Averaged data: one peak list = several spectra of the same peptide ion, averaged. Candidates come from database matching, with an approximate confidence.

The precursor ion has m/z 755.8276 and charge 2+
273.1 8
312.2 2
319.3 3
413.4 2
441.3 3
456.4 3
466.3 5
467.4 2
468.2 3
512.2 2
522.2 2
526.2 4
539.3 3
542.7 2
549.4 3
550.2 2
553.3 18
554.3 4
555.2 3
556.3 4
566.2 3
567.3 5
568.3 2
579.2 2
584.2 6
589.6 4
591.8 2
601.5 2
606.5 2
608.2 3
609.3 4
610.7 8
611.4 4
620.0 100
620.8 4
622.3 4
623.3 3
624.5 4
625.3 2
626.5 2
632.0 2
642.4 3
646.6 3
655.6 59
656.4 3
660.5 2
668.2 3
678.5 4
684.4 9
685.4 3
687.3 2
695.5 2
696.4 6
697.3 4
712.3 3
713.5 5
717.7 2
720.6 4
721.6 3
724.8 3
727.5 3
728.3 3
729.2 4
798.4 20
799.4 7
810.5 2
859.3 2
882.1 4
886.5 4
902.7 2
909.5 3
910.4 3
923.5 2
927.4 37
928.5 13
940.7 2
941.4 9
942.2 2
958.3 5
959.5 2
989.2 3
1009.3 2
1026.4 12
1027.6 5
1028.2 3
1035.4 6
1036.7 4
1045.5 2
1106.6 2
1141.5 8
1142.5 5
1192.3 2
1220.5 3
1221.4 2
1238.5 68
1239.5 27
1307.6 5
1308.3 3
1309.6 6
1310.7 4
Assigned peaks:
319.3,y3 +DGK
466.3,y4 +F
553.3,y5 +S
684.4,y6 +M
798.4,y7 +N
927.4,y8 +E
1026.4,y9 +V
1141.5,y10 +D
1238.5,y11 +P
620.0,y11^2+
1309.6,y12 +A
655.6,y12^2+
273.1,b3 +SNA
584.2,b6 +PDV
958.3,b9 +ENM
1045.5,b10 +S
1307.6,b12 +FD
1220.5,y11-H2O
468.2,b5-NH3
566.2,b6-H2O
567.3,b6-NH3
696.4,b7-NH3
941.4,b9-NH3
556.3,a6
554.3,y5 M+1
568.3,b6-NH3 M+1
928.5,y8 M+1
1027.6,y9 M+1
1142.5,y10 M+1
1221.4,y11-H2O M+1
1239.5,y11 M+1
1310.7,y12 M+1
Proposed peptide: SNAPDVENMSFDGK (confident, 99%)
Backbone bonds with an ion: 11 of 13
From protein: Golgi to ER traffic protein 4 (get4, O74432)
Location: 203-216
Species: Schizosaccharomyces pombe

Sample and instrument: The sample material stems from Schizosaccharomyces pombe. Spectra were acquired by CID fragmentation. Expect fragment mass errors of up to 0.5 m/z.